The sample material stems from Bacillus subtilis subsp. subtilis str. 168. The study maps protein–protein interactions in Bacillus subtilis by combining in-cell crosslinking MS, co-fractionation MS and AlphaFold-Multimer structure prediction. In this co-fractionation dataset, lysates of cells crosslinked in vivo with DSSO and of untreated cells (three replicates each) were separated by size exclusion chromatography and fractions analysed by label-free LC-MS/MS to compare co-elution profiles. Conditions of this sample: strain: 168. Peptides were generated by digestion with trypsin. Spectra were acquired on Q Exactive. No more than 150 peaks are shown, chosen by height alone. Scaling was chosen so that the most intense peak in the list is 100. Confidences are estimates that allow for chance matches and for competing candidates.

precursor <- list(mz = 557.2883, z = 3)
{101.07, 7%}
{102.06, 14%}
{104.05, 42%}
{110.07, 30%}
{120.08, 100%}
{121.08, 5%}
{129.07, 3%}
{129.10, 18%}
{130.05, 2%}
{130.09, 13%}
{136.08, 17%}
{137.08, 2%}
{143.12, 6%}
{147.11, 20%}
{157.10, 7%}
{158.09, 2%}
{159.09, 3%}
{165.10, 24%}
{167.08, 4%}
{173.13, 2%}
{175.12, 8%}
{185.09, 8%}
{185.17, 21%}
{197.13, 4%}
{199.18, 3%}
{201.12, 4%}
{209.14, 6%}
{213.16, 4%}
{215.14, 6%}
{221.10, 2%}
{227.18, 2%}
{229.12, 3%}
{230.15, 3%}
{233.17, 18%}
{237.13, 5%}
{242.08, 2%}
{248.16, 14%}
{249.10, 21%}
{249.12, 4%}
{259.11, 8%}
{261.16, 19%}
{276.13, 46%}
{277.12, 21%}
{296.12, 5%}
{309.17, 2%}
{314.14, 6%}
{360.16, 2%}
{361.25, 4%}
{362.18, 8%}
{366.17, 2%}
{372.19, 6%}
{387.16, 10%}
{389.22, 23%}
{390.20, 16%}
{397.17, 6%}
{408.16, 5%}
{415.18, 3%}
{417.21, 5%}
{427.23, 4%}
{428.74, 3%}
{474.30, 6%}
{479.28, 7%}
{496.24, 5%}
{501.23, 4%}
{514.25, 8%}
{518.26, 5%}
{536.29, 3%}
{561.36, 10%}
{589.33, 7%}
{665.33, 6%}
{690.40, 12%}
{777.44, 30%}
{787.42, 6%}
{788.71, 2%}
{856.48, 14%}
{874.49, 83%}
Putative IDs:
1. FQLFEMPSETVLTK	firm
Elemental formula: C77H120N16O23S
Precursor mass error: -0.1 ppm
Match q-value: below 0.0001
Protein's organism: Bacillus subtilis
Neutral mass: 1668.843 Da
Ion assignments:
Imm-F 120.08
y8 874.49
b2 276.13
Imm-M 104.05
y7 777.44
b3 389.22
internal-VL-CO 185.17
internal-FE 277.12
y1 147.11
internal-LF 261.16
y1-H2O 129.10
internal-LF-CO 233.17
internal-LFE 390.20
y2 248.16
Imm-E 102.06
y8-H2O 856.48
y1-NH3 130.09
y6 690.40
y5 561.36
b2-NH3 259.11
internal-PS 185.09
internal-PSETV 514.25
internal-PS-CO 157.10
Imm-Q 101.07
b3-NH3 372.19
internal-LT 215.14
b5 665.33
internal-FEM 408.16
internal-QLFE 518.26
Imm-F+i 121.08
internal-FE-CO 249.12
internal-VL 213.16
internal-TV 201.12
internal-PS-H2O 167.08
internal-LT-H2O 197.13
y2-H2O 230.15
y8-H2O^2 428.74
internal-PSET 415.18
internal-TV-CO 173.13